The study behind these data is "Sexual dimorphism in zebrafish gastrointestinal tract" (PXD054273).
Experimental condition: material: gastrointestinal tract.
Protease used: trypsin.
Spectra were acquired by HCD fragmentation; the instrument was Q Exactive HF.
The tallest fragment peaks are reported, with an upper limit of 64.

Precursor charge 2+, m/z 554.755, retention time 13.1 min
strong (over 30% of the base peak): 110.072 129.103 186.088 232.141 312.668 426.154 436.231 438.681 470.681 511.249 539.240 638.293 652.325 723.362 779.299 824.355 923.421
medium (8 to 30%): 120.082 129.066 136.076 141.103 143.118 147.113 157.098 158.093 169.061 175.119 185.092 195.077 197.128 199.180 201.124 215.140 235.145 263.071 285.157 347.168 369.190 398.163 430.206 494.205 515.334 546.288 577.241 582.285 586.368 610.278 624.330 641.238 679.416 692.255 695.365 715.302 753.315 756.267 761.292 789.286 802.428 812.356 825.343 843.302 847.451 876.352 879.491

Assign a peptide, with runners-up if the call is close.
GQVADSN[+0.9840]FNR
Estimated probability: 95%

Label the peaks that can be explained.
175.119 = y1, 436.231 = y3, 638.293 = y5, 753.315 = y6, 824.355 = y7, 923.421 = y8, 186.088 = b2, 285.157 = b3, 169.061 = b2-NH3, 158.093 = a2, 120.082 = Imm-F